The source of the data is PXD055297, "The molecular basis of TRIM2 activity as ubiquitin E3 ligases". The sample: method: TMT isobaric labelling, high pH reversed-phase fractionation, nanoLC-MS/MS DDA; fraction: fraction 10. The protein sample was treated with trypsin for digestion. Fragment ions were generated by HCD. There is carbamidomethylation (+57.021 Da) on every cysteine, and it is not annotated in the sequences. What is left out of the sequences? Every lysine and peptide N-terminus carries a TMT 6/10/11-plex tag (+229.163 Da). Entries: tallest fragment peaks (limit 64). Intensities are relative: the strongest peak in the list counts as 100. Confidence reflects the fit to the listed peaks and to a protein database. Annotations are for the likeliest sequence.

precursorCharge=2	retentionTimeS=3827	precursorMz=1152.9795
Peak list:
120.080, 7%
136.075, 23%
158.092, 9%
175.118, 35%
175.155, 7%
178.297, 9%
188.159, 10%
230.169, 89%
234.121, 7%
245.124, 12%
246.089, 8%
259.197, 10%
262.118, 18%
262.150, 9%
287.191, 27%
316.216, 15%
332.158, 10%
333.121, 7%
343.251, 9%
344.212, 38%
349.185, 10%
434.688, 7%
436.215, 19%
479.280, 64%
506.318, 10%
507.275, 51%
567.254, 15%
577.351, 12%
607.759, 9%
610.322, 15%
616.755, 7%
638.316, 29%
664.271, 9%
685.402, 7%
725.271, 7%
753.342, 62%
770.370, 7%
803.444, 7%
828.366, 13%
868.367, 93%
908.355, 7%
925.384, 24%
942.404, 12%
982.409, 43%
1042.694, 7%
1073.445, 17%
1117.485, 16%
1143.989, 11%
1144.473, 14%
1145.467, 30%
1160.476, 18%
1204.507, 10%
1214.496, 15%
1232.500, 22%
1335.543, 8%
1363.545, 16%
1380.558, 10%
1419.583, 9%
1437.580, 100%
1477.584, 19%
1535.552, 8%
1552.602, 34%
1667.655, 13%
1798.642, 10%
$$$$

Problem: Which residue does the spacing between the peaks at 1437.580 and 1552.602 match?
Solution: The spacing comes out at 115.022. That corresponds to aspartate (D), residue mass 115.027.

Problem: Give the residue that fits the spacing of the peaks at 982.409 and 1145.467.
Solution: Subtraction gives 163.058, which matches the residue mass of tyrosine (Y) (163.063).

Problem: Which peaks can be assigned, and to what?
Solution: 175.118 is y1 +R, 262.150 is y2 +S, 349.185 is y3 +S, 436.215 is y4 +S, 567.254 is y5 +M, 828.366 is y7 +FN, 942.404 is y8 +N, 1073.445 is y9 +M, 1160.476 is y10 +S, 1380.558 is y12 +GY, 1437.580 is y13 +G, 1552.602 is y14 +D, 287.191 is b1 +G, 344.212 is b2 +G, 507.275 is b3 +Y, 638.316 is b4 +M, 753.342 is b5 +D, 868.367 is b6 +D, 925.384 is b7 +G, 982.409 is b8 +G, 1145.467 is b9 +Y, 1232.500 is b10 +S, 1363.545 is b11 +M, 1477.584 is b12 +N, 158.092 is y1-NH3, 245.124 is y2-NH3, 332.158 is y3-NH3, 664.271 is y6-NH3, 1419.583 is y13-H2O, 1214.496 is b10-H2O, 259.197 is a1, 316.216 is a2, 479.280 is a3, 610.322 is a4, 1117.485 is a9, 1204.507 is a10, 1335.543 is a11, 1144.473 is parent-NH3 2+, 234.121 is NF-CO internal, 246.089 is MN internal, 262.118 is NF internal, 333.121 is SMN internal, 120.080 is immonium F, 136.075 is immonium Y, 230.169 is tag ion

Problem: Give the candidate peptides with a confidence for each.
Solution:
1. GGYMDDGGYSMNFNMSSSR, firm, 99%